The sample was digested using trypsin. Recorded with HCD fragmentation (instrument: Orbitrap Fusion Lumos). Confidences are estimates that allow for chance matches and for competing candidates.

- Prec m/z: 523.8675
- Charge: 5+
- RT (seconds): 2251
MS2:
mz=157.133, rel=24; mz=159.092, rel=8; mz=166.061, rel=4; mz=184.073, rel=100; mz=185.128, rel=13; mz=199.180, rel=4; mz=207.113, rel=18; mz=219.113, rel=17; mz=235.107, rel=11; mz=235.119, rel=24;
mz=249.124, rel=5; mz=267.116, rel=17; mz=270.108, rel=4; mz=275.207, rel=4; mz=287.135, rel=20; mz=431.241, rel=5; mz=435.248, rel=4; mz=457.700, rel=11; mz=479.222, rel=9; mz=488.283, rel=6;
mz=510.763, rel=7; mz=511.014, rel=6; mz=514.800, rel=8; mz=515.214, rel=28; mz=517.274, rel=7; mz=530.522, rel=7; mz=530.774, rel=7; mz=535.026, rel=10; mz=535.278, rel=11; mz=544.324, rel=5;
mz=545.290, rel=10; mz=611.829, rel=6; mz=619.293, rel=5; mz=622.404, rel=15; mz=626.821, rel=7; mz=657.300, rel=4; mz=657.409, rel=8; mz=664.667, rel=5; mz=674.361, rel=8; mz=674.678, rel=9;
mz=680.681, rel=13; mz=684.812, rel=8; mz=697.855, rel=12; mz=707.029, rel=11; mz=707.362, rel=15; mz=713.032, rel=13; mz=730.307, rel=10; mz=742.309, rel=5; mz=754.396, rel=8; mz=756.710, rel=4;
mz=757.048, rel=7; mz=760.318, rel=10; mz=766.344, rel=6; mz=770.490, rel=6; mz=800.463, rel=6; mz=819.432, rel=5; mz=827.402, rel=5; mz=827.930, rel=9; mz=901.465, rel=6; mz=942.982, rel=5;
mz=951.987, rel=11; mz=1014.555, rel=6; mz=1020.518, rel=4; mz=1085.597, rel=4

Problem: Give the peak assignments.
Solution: 157.133 is a2; 185.128 is b2; 275.207 is y2; 611.829 is y10^2; 622.404 is y5; 680.681 is y17^3; 697.855 is y12^2; 713.032 is y18^3; 754.396 is y13^2; 756.710 is y19^3; 757.048 is y19^3 13C; 827.930 is y14^2; 901.465 is y15^2; 942.982 is y16-H2O^2; 951.987 is y16^2; 1014.555 is y8; 1020.518 is y17^2; 1085.597 is y9

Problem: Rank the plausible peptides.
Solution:
1. LAYMPHTFFIGDHANMFPHLKK (confidence 99%)

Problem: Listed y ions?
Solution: y2, y5, y8, y9, y10, y12, y13, y14, y15, y16, y17, y18 and y19.

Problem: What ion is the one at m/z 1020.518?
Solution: mz=1020.518; ion=y17^2; description=the last 17 residues (HTFFIGDHANMFPHLKK), charge 2+

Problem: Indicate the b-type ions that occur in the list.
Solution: b2.

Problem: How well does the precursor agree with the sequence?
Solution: The m/z calculates to 523.8668, so the error is +1.3 ppm.